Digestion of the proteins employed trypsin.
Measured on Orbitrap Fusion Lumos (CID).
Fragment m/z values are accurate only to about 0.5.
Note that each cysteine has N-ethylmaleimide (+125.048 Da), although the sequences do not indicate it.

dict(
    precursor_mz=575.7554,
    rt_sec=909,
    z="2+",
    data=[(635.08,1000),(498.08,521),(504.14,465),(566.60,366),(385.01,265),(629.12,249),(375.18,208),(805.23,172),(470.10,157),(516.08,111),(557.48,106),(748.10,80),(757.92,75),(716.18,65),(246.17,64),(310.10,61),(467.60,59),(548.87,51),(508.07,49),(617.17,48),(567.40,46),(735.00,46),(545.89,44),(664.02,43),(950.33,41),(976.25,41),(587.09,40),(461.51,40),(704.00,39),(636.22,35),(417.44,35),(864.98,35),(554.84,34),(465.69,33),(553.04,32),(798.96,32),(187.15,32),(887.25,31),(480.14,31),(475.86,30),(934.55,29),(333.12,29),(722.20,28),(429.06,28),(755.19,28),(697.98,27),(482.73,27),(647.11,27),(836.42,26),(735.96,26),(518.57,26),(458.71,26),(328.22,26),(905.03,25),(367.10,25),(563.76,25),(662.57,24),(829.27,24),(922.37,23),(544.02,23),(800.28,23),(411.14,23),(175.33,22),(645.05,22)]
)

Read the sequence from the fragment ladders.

The neutral mass is 1149.496 Da for the 2+ precursor at m/z 575.7554.

Beginning at water plus a proton (19.018), read the y ions from the C-terminus:
y2 246.17: +227.15 = maybe A + R, or K/Q + V, or L/I + N; order not shown
y3 375.18: +129.01 = E
y4 504.14: +128.96 = E
y5 635.08: +130.94 = M
y6 748.10: +113.02 = L/I
y7 805.23: +57.13 = G
Going from the last y ion to the whole peptide (MH+): 345.27 = a stretch of undetermined residues

The b-ion series, read from the N-terminus, with a start of 1.007 (one proton):
b? 516.08: +515.07 = a stretch of undetermined residues
b? 647.11: +131.03 = M
b? 976.25: +329.14 = maybe C(+125.05) + T; order not shown
Remainder from the last b ion to MH+ minus water: 156.24 = R

From b 976.25, y 246.17 and the neutral mass: 70.91 = A

From these steps alone: <gap 345.27>GLMEEAR. Any L could be I.

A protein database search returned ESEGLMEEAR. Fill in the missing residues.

The gap of 345.27 is ESE, calculated 345.117.
Its calculated mass is 1149.497 Da, and the precursor gives 1149.496.

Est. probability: 0.99
Annotation: y2 at 246.17, y3 at 375.18, y4 at 504.14, y5 at 635.08, y6 at 748.10, y7 at 805.23, b5 at 516.08, b6 at 647.11, b9 at 976.25, y5-H2O at 617.17, b4-H2O at 385.01, b5-H2O at 498.08, b6-H2O at 629.12, b8-H2O at 887.25, precursor-H2O++ at 566.60, y5 13C at 636.22